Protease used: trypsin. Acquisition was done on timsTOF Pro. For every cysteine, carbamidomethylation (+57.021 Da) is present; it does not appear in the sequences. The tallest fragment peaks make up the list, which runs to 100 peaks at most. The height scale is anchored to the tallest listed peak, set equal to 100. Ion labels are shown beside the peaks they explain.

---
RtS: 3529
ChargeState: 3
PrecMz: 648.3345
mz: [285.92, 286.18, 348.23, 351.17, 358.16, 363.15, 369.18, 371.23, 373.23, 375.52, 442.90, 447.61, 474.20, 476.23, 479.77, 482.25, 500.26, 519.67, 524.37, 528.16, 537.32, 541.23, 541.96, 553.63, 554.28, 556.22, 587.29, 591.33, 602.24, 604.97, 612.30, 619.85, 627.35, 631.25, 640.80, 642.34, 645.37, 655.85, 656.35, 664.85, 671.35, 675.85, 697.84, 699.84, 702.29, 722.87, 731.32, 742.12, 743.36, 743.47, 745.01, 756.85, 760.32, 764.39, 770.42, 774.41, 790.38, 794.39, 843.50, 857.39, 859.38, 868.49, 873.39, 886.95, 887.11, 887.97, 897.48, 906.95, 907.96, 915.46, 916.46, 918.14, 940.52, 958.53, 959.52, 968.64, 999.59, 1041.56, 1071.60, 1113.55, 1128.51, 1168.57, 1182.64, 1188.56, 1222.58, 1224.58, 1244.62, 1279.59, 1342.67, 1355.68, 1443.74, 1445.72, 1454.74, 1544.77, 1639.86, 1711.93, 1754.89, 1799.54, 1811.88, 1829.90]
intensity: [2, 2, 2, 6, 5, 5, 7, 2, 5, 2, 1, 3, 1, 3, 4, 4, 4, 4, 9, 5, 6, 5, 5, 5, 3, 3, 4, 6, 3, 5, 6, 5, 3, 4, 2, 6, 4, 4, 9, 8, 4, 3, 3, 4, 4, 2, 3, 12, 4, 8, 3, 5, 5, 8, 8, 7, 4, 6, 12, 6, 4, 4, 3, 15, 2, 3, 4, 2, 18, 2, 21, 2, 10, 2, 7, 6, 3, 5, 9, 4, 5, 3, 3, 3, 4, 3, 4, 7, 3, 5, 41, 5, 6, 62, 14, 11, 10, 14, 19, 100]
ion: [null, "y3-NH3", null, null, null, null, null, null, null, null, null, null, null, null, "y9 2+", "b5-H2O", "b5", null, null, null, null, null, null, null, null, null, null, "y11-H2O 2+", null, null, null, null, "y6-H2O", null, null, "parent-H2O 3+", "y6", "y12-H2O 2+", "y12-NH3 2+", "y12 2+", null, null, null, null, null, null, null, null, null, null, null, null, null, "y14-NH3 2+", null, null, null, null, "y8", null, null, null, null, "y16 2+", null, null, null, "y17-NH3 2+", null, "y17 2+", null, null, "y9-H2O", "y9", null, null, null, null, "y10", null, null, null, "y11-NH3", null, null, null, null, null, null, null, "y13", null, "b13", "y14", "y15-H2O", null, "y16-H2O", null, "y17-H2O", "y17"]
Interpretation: IGDLTDEQLDVVRGEVGK, 99%
Theoretical neutral mass: 1942.0007 Da | Matched intensity: 50% | Bonds covered: 10 of 17 | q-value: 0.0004 | Precursor neutral mass: 1941.982 Da | Residues the ladder does not order: D3-L4, E7-Q8, G14-K18